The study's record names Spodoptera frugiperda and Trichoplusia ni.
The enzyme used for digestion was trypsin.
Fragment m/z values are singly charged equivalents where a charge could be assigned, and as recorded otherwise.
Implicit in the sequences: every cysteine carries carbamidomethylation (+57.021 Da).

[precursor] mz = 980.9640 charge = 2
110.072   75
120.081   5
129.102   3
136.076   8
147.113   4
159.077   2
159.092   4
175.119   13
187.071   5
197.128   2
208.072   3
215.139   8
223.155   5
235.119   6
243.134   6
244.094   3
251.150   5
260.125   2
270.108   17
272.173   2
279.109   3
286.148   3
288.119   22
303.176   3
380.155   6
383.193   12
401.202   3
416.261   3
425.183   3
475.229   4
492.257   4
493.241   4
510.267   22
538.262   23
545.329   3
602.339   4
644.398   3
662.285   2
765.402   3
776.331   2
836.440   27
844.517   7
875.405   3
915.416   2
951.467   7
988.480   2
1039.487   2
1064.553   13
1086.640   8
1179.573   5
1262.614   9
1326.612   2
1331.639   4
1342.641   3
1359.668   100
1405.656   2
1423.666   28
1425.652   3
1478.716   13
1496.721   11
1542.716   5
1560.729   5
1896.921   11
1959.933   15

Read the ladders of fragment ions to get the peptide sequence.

The precursor, m/z 980.9640 with charge state 2+, has neutral mass 1959.913 Da.

y series | from C-terminus | start H2O + H+ (19.018):
y1 175.119: +156.101 = R
y2 303.176: +128.057 = Q
y3 416.261: +113.085 = L/I
y4 602.339: +186.078 = W
y5 765.402: +163.063 = Y
y6 836.440: +71.038 = A
y7 951.467: +115.027 = D
y8 1064.553: +113.086 = L/I
y9 1179.573: +115.020 = D
y10 1326.612: +147.039 = M(+15.99)
y11 1423.666: +97.054 = P
y12 1560.729: +137.063 = H
Remaining mass between the last y ion and MH+: 400.19 = unidentified residues

The b series is read from the N-terminus and starts from a proton (1.007):
b 187.071: +186.064 = a gap that may be W, or A + D, or E + G (this step gives no order)
b 288.119: +101.048 = T
b 401.202: +113.083 = L/I
b 538.262: +137.060 = H

Putting the steps together: <186.064>TLHPM[Oxidation]DLDAYWLQR. This is not a full sequence. Each L may be isoleucine.

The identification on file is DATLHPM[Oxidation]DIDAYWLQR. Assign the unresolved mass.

186.064: DA, 186.064 by calculation
The whole peptide comes to 1959.915 Da, against 1959.913 measured.

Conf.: 99%
Assigned peaks:
110.072  imm H
136.076  imm Y
159.077  a2
159.092  imm W
175.119  y1
187.071  b2
197.128  internal-TL-H2O
215.139  internal-TL
223.155  internal-LH-CO
235.119  internal-HP
251.150  internal-LH
260.125  a3
270.108  b3-H2O
286.148  y2-NH3
288.119  b3
303.176  y2
383.193  b4-H2O
401.202  b4
416.261  y3
510.267  a5
538.262  b5
602.339  y4
765.402  y5
836.440  y6
951.467  y7
1064.553  y8
1179.573  y9
1262.614  y10-CH4SO
1326.612  y10
1359.668  y11-CH4SO
1405.656  y11-H2O
1423.666  y11
1496.721  y12-CH4SO
1542.716  y12-H2O
1560.729  y12